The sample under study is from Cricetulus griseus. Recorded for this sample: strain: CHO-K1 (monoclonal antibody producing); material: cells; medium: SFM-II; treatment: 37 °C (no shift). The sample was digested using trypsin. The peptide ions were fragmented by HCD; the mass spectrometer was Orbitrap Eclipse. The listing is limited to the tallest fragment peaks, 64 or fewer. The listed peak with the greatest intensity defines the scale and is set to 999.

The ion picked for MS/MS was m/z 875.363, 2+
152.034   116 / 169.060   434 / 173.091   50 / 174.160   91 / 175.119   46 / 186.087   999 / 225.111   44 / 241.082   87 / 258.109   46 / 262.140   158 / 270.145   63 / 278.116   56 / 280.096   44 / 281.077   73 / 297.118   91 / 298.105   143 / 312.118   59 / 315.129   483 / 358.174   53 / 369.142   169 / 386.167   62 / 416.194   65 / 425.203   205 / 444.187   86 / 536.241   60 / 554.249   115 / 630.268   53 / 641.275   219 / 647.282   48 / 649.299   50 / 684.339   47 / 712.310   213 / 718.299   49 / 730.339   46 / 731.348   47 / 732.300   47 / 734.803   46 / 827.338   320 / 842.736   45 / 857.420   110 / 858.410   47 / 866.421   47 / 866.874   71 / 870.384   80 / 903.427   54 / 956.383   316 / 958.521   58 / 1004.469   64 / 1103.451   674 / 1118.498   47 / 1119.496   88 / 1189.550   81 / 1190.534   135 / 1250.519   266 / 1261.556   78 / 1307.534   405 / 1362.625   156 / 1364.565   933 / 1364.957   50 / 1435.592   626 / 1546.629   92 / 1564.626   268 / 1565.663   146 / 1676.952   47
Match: GQEAGGFFEDASEYDK
Certainty: near certain
Competing matches: none found
PTMs: none | Theoretical neutral mass: 1748.7166 Da | Backbone bonds with an ion: 13 of 15 | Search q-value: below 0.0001 | Protein match: Probable ATP-dependent RNA helicase DDX27 (Ddx27, A0A8C2M796) | Protein's organism: Cricetulus griseus | Precursor neutral mass: 1748.711 Da
Labelled peaks: 186.09 is b2; 1364.57 is y12; 1103.45 is y9; 1435.59 is y13; 315.13 is b3; 169.06 is b2-NH3; 1307.53 is y11; 827.34 is y7; 956.38 is y8; 1564.63 is y14; 1250.52 is y10; 641.28 is y5; 712.31 is y6; 425.20 is y3; 369.14 is b4-NH3; 262.14 is y2; 298.11 is b3-NH3; 554.25 is y4; 1546.63 is y14-H2O; 297.12 is b3-H2O; 386.17 is b4; 536.24 is y4-H2O; 358.17 is a4; 718.30 is y13++; 647.28 is b7; 258.11 is internal-QE